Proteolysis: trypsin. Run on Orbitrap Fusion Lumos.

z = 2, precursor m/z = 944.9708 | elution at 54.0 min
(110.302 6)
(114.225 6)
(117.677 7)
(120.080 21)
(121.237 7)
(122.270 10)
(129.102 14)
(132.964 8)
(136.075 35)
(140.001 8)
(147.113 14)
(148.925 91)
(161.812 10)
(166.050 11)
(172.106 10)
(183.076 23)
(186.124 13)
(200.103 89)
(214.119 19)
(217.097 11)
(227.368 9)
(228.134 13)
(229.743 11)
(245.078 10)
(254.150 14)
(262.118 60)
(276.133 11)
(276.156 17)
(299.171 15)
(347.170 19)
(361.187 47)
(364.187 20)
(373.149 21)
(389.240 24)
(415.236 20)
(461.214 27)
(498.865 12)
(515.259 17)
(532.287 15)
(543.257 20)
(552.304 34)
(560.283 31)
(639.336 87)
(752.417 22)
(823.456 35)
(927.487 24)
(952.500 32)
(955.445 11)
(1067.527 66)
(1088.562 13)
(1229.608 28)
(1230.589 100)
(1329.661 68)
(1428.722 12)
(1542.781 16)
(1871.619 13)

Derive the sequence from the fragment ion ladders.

Converting the precursor at m/z 944.9708 (2+) to neutral mass gives 1887.927 Da.

From the C-terminus, the y series, with water plus one proton (19.018) as its origin:
y1 147.113: +128.095 = K
y2 276.156: +129.043 = E
y3 389.240: +113.084 = L/I
y4 552.304: +163.064 = Y
y5 639.336: +87.032 = S
y6 752.417: +113.081 = L/I
y7 823.456: +71.039 = A
y8 952.500: +129.044 = E
y9 1067.527: +115.027 = possibly D
y10 1230.589: +163.062 = Y
y11 1329.661: +99.072 = V
y12 1428.722: +99.061 = V
y13 1542.781: +114.059 = N
Last y ion to whole peptide (MH+): 346.15 = a gap of unknown composition

Reading the b ions from the N-terminus, with a proton (1.007) as the start:
b2 200.103: +199.096 = a gap consistent with A + Q
b3 347.170: +147.067 = F
b4 461.214: +114.044 = N
b5 560.283: +99.069 = V

The steps fix {199.096}FNVVY{115.027}EALSYLEK, where a mass stands for residues that they leave open. Mass does not tell L from I, so L stands for either.

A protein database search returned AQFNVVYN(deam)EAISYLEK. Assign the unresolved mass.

Gap 199.096 -> AQ (199.096)
Gap 115.027 -> N(deam) (115.027)
Peptide mass: 1887.925 Da (calculated).

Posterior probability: 0.99
Matched peaks:
mz,ion
1230.59,y10
200.10,b2
639.34,y5
1329.66,y11
1067.53,y9
262.12,FN internal
361.19,FNV internal
823.46,y7
136.08,Imm-Y
552.30,y4
952.50,y8
560.28,b5
461.21,b4
389.24,y3
183.08,b2-NH3
752.42,y6
120.08,Imm-F
364.19,ISY internal
543.26,b5-NH3
214.12,NV internal
347.17,b3
276.16,y2
1542.78,y13
532.29,a5
129.10,y1-H2O
147.11,y1
186.12,NV-CO internal
1428.72,y12
276.13,QF internal
245.08,N(deam)E internal
172.11,a2